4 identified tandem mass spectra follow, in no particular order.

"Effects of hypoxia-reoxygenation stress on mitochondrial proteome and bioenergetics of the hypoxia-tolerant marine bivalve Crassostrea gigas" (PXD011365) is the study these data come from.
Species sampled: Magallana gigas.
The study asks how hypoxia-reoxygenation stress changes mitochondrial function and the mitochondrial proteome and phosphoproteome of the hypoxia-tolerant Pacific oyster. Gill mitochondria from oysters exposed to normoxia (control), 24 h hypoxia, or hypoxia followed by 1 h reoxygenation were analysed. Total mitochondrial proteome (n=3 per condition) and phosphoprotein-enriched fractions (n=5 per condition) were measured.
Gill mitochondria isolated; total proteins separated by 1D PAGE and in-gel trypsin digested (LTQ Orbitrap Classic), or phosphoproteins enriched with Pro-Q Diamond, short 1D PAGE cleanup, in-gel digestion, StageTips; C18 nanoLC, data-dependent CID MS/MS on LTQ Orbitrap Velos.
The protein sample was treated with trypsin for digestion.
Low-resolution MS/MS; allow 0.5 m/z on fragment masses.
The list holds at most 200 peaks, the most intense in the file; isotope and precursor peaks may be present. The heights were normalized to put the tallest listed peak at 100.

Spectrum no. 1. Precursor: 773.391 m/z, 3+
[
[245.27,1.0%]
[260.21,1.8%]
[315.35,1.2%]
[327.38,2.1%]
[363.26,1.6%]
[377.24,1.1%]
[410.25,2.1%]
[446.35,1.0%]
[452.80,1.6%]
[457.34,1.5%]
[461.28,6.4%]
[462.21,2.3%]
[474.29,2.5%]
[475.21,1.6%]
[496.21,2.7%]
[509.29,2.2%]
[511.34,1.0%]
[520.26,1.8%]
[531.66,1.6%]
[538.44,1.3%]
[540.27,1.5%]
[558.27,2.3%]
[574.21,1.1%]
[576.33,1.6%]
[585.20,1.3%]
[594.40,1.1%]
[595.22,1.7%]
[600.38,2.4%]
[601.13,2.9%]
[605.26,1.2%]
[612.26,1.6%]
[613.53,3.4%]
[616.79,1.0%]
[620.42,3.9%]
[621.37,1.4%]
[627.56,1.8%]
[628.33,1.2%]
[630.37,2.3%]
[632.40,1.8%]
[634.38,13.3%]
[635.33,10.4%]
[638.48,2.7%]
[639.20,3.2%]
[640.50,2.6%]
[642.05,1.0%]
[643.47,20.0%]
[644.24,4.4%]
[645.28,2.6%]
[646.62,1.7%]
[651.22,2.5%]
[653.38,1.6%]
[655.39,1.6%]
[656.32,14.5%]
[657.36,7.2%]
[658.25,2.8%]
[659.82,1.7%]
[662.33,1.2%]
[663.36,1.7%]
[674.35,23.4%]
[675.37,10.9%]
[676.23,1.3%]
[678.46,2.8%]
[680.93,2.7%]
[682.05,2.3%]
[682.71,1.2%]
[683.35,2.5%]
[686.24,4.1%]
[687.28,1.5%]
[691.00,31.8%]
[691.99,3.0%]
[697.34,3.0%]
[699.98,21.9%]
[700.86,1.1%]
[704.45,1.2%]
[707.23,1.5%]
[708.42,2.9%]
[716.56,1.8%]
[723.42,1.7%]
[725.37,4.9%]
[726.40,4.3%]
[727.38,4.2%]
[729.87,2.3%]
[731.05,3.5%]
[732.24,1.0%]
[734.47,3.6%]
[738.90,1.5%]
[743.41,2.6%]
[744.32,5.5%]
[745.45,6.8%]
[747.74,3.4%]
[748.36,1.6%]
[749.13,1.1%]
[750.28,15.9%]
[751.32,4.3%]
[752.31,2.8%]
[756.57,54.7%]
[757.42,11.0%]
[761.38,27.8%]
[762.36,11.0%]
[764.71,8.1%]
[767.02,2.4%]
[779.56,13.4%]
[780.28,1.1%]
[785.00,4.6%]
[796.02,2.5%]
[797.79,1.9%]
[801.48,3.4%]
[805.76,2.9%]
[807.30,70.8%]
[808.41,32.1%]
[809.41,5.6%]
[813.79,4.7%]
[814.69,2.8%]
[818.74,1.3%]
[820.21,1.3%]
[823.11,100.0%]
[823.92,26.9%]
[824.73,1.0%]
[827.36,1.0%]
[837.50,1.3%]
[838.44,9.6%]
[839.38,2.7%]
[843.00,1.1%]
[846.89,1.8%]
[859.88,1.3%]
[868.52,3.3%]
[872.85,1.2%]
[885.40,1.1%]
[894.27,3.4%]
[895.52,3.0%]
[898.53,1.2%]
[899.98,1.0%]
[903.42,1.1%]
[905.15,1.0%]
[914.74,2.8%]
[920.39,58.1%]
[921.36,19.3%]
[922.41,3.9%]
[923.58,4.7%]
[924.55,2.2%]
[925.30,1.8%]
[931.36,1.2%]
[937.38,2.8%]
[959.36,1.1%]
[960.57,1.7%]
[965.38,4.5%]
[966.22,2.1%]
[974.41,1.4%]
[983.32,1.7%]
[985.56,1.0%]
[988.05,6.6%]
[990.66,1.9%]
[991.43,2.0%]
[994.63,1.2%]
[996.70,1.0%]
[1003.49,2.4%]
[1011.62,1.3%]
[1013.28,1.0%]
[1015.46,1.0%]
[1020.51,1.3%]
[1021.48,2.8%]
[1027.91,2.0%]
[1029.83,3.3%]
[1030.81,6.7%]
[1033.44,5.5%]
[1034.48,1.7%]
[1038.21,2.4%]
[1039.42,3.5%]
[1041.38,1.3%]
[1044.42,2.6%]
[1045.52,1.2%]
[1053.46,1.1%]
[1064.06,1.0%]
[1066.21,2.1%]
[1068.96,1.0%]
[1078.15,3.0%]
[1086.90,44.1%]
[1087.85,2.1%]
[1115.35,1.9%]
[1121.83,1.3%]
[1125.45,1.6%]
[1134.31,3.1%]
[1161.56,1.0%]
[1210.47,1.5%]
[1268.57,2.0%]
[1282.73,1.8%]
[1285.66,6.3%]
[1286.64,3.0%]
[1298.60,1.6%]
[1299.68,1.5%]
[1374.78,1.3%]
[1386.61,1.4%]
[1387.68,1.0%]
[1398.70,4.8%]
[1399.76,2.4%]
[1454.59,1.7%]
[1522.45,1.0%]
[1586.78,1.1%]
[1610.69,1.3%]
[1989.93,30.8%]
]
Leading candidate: VLNFTVSPPDNTLIGDDMEIK
How sure: 0.99
Marked peaks:
mz,ion
474.29,b4
558.27,b5-NH3
634.38,b12-H2O++
643.47,b12++
656.32,b6-H2O
674.35,b6
675.37,b6 isotope
691.00,b13-H2O++
699.98,b13++
731.05,y13++
743.41,b7-H2O
744.32,b7-NH3
750.28,y6
751.32,y6 isotope
756.57,b14++
761.38,b7
762.36,b7 isotope
779.56,y14++
785.00,b15++
807.30,y7
808.41,y7 isotope
823.11,y15++
920.39,y8
921.36,y8 isotope
965.38,b18++
1033.44,y9
1034.48,y9 isotope
1086.90,b20++
1268.57,b12-NH3
1285.66,b12
1286.64,b12 isotope
1398.70,b13
1399.76,b13 isotope

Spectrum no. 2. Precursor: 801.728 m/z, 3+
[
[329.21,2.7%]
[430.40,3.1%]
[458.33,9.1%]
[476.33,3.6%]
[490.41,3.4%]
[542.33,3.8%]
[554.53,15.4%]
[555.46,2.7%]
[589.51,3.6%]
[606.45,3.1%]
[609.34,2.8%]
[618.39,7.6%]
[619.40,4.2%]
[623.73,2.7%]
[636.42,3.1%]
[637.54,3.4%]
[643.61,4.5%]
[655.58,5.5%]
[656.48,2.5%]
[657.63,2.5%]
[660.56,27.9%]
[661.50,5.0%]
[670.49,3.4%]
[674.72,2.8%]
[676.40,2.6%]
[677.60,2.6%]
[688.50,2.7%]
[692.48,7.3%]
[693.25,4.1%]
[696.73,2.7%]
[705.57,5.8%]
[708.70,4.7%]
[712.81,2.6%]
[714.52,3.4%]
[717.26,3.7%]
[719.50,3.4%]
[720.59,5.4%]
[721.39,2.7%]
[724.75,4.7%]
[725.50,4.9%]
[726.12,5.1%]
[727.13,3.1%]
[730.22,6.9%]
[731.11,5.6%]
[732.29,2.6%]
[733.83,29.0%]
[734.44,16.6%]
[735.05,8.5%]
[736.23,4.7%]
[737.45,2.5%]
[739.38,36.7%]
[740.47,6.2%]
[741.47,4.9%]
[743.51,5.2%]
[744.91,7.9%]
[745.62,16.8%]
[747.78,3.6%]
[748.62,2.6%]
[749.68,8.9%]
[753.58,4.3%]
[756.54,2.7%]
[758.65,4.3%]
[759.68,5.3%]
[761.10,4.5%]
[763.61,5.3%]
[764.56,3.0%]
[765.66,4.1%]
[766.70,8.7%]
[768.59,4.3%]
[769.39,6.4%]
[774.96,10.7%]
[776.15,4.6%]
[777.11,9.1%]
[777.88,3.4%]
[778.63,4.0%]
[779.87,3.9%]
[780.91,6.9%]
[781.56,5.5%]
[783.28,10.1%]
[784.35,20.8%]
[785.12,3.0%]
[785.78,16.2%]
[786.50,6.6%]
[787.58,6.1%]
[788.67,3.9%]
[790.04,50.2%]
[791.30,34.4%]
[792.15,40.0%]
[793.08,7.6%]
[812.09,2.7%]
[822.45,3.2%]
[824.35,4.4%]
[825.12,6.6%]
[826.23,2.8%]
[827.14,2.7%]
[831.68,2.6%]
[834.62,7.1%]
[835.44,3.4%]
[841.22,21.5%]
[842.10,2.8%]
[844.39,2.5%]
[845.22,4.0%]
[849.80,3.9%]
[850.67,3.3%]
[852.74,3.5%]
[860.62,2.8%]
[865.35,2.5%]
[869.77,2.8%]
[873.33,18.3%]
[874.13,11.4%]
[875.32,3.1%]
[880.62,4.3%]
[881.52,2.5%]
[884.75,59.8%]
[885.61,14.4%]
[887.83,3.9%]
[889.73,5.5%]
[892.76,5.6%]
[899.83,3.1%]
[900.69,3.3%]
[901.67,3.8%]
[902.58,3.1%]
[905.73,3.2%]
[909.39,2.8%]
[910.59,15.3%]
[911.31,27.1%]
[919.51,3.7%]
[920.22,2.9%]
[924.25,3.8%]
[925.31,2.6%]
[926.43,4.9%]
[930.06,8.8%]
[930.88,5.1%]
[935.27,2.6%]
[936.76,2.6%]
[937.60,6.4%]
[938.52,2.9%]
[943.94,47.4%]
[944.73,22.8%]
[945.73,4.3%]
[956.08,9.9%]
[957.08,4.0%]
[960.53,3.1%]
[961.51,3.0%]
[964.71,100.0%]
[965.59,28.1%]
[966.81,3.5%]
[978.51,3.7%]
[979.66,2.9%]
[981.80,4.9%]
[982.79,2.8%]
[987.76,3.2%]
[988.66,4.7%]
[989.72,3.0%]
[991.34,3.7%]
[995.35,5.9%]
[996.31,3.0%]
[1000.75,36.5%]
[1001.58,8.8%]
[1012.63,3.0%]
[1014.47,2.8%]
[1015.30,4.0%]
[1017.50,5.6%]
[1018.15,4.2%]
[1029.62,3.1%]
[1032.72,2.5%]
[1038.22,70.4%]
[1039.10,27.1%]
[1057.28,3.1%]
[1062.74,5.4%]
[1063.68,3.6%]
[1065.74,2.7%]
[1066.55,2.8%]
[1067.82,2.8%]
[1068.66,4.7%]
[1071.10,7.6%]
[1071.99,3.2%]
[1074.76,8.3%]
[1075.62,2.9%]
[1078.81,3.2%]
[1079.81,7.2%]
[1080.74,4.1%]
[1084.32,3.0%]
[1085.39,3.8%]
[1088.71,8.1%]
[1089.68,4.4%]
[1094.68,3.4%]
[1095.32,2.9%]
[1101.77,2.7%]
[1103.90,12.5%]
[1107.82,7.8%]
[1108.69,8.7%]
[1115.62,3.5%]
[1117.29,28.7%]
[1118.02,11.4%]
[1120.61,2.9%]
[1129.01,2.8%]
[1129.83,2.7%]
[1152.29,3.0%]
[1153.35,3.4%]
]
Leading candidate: GLGTFC(cam)SVDFPDGAFRDTVITK
How sure: 0.90
Marked peaks:
mz,ion
329.21,b4
458.33,b5-H2O
554.53,y10++
660.56,y12++
676.40,y6
733.83,y13++
791.30,y14++
841.22,y15++
884.75,y16++
964.71,y17++
1038.22,y18++
1088.71,y19++
1117.29,y20++

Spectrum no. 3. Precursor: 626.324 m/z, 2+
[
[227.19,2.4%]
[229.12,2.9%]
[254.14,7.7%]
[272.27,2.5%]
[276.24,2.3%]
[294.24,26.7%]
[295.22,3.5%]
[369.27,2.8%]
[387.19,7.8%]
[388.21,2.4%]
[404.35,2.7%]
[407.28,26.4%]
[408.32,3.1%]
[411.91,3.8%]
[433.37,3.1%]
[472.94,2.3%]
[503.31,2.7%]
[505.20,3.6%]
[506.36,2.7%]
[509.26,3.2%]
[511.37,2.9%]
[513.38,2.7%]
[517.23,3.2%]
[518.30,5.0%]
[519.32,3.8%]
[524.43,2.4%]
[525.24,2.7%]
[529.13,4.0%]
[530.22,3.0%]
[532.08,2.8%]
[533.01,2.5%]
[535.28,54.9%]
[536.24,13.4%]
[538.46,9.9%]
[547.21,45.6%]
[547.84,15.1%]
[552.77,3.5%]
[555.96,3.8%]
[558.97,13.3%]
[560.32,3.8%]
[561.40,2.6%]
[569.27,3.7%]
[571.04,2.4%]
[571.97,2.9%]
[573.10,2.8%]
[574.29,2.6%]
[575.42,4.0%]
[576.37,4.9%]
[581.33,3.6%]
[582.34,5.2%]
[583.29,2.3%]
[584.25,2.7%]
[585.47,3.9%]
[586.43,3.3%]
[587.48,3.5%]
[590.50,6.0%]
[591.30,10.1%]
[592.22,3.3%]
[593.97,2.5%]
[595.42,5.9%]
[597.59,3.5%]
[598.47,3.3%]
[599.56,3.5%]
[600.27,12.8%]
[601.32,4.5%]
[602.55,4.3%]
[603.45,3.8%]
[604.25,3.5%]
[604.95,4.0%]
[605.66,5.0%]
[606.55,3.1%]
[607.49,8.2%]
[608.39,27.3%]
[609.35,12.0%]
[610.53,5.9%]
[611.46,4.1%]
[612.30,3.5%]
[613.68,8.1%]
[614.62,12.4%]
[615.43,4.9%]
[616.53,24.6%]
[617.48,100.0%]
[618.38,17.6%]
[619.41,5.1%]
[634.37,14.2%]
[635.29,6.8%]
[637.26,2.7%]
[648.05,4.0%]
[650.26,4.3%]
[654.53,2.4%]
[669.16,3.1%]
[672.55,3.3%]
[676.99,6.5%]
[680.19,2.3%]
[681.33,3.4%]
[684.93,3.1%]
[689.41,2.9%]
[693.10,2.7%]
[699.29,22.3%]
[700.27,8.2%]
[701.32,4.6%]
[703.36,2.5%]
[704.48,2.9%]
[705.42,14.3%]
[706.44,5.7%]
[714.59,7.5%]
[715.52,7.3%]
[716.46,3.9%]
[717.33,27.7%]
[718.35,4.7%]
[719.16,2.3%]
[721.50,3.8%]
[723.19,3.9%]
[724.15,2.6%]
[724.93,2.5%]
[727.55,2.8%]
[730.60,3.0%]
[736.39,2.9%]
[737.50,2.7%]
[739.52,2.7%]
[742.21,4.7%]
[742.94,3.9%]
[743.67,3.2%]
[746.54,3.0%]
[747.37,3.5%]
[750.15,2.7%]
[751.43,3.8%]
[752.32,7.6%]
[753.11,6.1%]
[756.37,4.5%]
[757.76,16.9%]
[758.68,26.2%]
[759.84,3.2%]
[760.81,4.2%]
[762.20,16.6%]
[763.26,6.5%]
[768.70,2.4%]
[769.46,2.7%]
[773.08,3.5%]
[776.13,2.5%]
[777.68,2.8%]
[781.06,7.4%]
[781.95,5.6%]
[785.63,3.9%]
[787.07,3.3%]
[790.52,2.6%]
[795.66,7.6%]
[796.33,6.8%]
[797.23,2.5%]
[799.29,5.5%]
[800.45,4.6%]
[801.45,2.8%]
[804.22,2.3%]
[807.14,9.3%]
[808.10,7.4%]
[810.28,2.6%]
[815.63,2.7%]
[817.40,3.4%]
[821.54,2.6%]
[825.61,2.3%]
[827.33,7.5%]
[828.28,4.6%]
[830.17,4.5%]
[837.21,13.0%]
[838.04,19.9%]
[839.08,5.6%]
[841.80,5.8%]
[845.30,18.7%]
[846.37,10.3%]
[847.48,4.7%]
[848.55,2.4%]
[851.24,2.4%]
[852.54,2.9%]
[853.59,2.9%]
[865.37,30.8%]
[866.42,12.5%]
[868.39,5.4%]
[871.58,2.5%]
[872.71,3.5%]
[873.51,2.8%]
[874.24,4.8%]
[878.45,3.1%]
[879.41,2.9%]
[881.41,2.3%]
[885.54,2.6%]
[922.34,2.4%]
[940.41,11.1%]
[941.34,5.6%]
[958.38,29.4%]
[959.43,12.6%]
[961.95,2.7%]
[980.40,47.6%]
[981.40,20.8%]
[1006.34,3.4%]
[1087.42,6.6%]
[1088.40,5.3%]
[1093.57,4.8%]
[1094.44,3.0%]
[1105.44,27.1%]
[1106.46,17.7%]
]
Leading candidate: GTIDC(cam)AVQIFK
How sure: 0.99
Marked peaks:
mz,ion
254.14,b3-H2O
294.24,y2
387.19,b4
388.21,b4 isotope
407.28,y3
408.32,y3 isotope
535.28,y4
536.24,y4 isotope
547.21,b5
600.27,b6-H2O
601.32,b6-H2O isotope
617.48,parent-H2O++
634.37,y5
635.29,y5 isotope
699.29,b7-H2O
700.27,b7-H2O isotope
705.42,y6
706.44,y6 isotope
717.33,b7
718.35,b7 isotope
845.30,b8
846.37,b8 isotope
865.37,y7
866.42,y7 isotope
940.41,b9-H2O
958.38,b9
959.43,b9 isotope
980.40,y8
981.40,y8 isotope
1093.57,y9
1094.44,y9 isotope
1105.44,b10
1106.46,b10 isotope

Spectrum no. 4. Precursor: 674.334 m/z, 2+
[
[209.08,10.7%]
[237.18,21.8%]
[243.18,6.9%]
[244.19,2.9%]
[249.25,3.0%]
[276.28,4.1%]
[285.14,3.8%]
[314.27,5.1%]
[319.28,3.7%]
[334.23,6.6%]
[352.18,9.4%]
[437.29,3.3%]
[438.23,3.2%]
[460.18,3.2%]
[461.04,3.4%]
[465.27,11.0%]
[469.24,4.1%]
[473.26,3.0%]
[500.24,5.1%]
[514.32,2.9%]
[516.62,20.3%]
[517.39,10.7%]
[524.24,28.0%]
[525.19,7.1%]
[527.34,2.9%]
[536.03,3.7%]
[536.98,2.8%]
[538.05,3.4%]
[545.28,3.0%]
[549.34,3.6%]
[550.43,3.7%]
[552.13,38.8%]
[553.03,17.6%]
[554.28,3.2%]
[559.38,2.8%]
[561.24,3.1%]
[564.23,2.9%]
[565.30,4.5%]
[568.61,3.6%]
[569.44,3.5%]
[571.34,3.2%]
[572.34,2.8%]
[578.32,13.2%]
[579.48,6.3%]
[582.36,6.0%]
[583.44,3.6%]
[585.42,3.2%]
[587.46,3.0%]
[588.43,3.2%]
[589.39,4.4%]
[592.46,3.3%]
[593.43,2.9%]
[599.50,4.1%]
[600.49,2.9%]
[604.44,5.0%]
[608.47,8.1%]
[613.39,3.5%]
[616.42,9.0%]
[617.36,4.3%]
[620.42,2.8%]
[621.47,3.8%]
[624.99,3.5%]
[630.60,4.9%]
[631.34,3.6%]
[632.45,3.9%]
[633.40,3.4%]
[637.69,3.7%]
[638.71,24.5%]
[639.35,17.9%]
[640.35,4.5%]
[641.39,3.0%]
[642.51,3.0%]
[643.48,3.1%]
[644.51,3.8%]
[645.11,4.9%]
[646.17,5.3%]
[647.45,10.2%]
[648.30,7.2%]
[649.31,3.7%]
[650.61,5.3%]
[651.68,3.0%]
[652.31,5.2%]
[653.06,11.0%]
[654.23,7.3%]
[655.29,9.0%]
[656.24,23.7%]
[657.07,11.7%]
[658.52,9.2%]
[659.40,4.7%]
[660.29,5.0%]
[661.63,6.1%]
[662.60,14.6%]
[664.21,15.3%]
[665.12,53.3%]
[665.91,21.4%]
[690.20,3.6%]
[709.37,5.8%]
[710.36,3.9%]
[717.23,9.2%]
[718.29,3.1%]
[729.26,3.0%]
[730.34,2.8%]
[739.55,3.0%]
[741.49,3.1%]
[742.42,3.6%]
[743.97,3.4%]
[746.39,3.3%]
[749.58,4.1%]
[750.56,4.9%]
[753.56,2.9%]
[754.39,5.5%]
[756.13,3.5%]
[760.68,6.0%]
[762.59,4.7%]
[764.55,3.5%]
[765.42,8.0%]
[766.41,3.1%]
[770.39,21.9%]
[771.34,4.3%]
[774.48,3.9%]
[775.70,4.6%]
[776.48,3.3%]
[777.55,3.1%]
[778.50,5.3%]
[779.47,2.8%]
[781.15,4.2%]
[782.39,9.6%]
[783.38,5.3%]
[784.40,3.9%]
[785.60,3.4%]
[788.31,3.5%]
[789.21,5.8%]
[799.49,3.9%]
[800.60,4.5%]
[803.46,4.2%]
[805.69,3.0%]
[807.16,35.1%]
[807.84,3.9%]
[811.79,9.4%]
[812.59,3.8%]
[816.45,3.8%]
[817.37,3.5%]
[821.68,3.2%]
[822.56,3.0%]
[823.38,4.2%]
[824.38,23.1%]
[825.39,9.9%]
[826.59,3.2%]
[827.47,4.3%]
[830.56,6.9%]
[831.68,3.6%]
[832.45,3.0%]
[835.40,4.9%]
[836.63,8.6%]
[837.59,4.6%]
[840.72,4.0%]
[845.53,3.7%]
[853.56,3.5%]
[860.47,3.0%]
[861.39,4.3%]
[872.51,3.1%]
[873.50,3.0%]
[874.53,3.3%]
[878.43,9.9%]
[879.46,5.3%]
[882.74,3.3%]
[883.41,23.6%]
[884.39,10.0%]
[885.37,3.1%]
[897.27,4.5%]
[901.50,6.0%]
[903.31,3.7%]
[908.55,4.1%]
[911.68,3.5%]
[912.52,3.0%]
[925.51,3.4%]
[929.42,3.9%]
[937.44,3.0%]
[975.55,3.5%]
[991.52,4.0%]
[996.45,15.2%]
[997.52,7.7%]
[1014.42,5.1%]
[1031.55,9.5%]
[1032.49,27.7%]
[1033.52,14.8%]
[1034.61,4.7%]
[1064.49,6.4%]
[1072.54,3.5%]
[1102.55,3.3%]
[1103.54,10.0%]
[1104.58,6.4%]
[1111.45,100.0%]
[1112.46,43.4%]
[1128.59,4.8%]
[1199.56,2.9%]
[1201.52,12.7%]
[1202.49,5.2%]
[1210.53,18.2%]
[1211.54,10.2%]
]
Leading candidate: HVDILMDTFEK
How sure: 0.99
Marked peaks:
mz,ion
209.08,a2
237.18,b2
352.18,b3
465.27,b4
524.24,y4
525.19,y4 isotope
578.32,b5
579.48,b5 isotope
639.35,y5
640.35,y5 isotope
665.12,parent-H2O++
709.37,b6
770.39,y6
771.34,y6 isotope
824.38,b7
825.39,b7 isotope
883.41,y7
884.39,y7 isotope
925.51,b8
996.45,y8
997.52,y8 isotope
1072.54,b9
1111.45,y9
1112.46,y9 isotope
1201.52,b10
1202.49,b10 isotope
1210.53,y10
1211.54,y10 isotope